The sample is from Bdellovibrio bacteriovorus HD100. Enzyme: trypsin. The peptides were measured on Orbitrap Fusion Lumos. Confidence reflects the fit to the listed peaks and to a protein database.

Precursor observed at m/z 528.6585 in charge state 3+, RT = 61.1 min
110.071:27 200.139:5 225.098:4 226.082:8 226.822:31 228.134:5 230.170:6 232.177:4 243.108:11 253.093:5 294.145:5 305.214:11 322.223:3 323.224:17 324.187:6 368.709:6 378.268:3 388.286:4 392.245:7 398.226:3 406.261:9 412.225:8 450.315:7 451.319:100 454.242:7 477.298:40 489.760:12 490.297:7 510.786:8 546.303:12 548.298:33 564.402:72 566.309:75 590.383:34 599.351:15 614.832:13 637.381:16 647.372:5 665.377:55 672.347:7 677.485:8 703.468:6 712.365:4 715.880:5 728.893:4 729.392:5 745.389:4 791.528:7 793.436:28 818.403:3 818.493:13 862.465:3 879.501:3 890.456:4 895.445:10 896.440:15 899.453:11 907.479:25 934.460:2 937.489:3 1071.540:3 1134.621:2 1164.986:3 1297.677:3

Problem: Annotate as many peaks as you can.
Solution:
451.319,y1 +K(+304.21)
564.402,y2 +I
677.485,y3 +L
791.528,y4 +N
392.245,b1 +(+304.21)-S
566.309,b3 +SS
665.377,b4 +V
793.436,b5 +Q
907.479,b6 +N
548.298,b3-H2O
647.372,b4-H2O
890.456,b6-NH3
637.381,a4
200.139,internal VQ-CO
228.134,internal VQ
243.108,internal QN
305.214,tag ion

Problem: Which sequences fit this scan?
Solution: (+304.21)-SSSVQNLIK(+304.21) [almost certain, 99%]

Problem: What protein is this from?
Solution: Phosphatidate phosphatase APP1 catalytic domain-containing protein (Bd1959, Q6MLP8), residues 202 to 210.

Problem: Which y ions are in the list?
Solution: y1, y2, y3 and y4.

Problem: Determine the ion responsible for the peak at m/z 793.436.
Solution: Assignment for m/z 793.436: b5, i.e. the first 5 residues (SSSVQ), charge 1+.

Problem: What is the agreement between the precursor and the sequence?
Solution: We calculate m/z 528.6586, so the error is -0.2 ppm.